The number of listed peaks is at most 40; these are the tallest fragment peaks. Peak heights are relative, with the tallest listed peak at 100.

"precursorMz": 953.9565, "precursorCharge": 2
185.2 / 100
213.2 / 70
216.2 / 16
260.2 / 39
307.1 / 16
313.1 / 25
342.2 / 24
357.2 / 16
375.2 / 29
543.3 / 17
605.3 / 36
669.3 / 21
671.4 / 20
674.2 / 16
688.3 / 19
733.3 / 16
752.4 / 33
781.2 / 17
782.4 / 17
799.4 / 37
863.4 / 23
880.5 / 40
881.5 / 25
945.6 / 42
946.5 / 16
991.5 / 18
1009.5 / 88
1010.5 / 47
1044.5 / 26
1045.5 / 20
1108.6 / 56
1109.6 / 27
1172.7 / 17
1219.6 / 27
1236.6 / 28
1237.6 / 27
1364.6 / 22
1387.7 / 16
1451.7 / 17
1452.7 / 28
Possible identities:
* VIENSQQVEQM(ox)TEDLK (confidence 99%)
Modifications: oxidation on M11 | Monoisotopic mass: 1905.8990 Da | Error: -0.3 ppm | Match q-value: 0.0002 | Measured neutral mass: 1905.898 Da | Order not fixed by the main ion series: V1-I2, T12-E13, L15-K16
Labelled peaks:
185.2 / 100 (a2)
213.2 / 70 (b2)
216.2 / 16 (none)
260.2 / 39 (y2)
307.1 / 16 (none)
313.1 / 25 (none)
342.2 / 24 (b3)
357.2 / 16 (y3-H2O)
375.2 / 29 (y3)
543.3 / 17 (b5)
605.3 / 36 (y5)
669.3 / 21 (none)
671.4 / 20 (b6)
674.2 / 16 (none)
688.3 / 19 (none)
733.3 / 16 (none)
752.4 / 33 (y6)
781.2 / 17 (none)
782.4 / 17 (b7-NH3)
799.4 / 37 (b7)
863.4 / 23 (y7-NH3)
880.5 / 40 (y7)
881.5 / 25 (none)
945.6 / 42 (none)
946.5 / 16 (none)
991.5 / 18 (y8-H2O)
1009.5 / 88 (y8)
1010.5 / 47 (y8 M+1)
1044.5 / 26 (none)
1045.5 / 20 (none)
1108.6 / 56 (y9)
1109.6 / 27 (y9 M+1)
1172.7 / 17 (none)
1219.6 / 27 (y10-NH3)
1236.6 / 28 (y10)
1237.6 / 27 (y10 M+1)
1364.6 / 22 (y11)
1387.7 / 16 (none)
1451.7 / 17 (y12)
1452.7 / 28 (none)

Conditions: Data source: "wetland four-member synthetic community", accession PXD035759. Cell pellets lysed in SDS/DTT buffer at 60 °C, TCA/acetone precipitation, filter-aided sample preparation with Trypsin/LysC digestion; 2D-LC-MS/MS, label-free, on an Orbitrap instrument. Sample details: organism: Ruminiclostridium cellulolyticum + Desulfovibrio vulgaris + Methanospirillum hungatei + Methanosaeta concilii; strain: H10 + Hildenborough + JF-1 + GP6; material: cells (quad-culture cell pellet); medium: modified VM medium with 10 g/L cellulose. The peptides come from proteins digested with trypsin. Instrument = LTQ Orbitrap Elite; fragmentation = HCD. MS2 resolution: low (0.5 m/z tolerance).